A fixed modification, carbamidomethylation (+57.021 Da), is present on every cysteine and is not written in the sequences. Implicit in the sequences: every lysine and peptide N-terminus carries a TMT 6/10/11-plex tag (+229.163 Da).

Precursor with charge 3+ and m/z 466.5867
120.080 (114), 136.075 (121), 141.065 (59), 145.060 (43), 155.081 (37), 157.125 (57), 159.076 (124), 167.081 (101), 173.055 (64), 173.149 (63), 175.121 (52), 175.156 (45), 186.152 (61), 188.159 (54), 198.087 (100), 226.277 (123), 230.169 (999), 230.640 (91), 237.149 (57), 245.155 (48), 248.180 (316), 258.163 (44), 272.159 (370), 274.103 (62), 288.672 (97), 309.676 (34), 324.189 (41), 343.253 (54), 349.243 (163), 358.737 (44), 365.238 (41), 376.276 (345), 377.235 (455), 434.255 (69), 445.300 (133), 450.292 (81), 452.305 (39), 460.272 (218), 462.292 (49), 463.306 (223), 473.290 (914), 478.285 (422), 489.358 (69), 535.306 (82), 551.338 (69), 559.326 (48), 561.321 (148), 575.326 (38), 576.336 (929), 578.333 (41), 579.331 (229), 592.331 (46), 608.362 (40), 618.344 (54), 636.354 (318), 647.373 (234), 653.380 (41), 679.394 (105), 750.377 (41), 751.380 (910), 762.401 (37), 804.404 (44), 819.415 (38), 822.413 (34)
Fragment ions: 376.276 y1; 445.300 y2; 576.336 y3; 288.672 y3++; 647.373 y4; 324.189 y4++; 762.401 y5; 819.415 y6; 377.235 b1; 478.285 b2; 579.331 b3; 636.354 b4; 751.380 b5; 822.413 b6; 460.272 b2-H2O; 561.321 b3-H2O; 618.344 b4-H2O; 804.404 b6-H2O; 349.243 a1; 450.292 a2; 551.338 a3; 608.362 a4; 141.065 internal TG-H2O; 145.060 internal GD-CO; 159.076 internal TG; 173.055 internal GD; 274.103 internal TGD; 120.080 immonium F; 230.169 tag ion
First choice: FTTGDAMS[-18.0106]K
Estimated probability: 75%
Next best: other 25%

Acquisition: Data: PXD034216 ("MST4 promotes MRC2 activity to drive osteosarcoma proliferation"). The sample was obtained from Homo sapiens. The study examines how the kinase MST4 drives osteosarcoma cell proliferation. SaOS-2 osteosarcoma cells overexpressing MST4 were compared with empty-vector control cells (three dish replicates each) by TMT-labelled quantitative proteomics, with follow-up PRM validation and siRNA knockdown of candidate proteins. Protein cleavage by trypsin. Instrument = Orbitrap Fusion; fragmentation = HCD.